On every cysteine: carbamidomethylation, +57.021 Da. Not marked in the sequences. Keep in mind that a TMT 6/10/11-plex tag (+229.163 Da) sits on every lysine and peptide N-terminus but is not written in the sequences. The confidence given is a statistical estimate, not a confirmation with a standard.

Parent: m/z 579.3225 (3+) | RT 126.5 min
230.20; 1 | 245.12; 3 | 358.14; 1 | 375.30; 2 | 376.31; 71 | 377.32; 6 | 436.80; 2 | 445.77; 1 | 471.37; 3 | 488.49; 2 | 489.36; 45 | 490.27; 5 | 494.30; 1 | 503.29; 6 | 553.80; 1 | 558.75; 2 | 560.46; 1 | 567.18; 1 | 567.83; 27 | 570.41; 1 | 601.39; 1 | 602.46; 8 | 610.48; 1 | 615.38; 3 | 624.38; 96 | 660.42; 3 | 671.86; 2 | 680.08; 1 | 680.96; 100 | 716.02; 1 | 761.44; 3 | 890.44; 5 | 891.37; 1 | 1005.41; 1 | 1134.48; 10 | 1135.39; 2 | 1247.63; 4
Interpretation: FPDATEDELLK (almost certain, 99%)
Chemical formula: C73[13C]8H128N14[15N]2O25
Calculated monoisotopic mass: 1734.9446 Da
Matched intensity: 70%
Protein: Ras GTPase-activating-like protein IQGAP2 (IQGAP2, Q13576)
Protein positions: 1088-1098
Observed mass: 1734.946 Da
Order taken from the database: F1-A4
Explained peaks:
ion	m/z
y2++	245.12
y1	376.31
b6-H2O++	436.80
y2-H2O	471.37
y2	489.36
y2 isotope	490.27
b7++	503.29
b8-H2O++	558.75
b8++	567.83
y3	602.46
b9-H2O++	615.38
b9++	624.38
b4	660.42
b5	761.44
b6	890.44
b6 isotope	891.37
b8	1134.48
b8 isotope	1135.39
b9	1247.63

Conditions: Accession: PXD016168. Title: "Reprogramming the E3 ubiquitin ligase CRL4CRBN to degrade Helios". Sample from Homo sapiens. Proteolysis was carried out with trypsin. Which instrument and fragmentation? Orbitrap Fusion Lumos and CID. The fragment scans are low resolution (about ±0.5 m/z).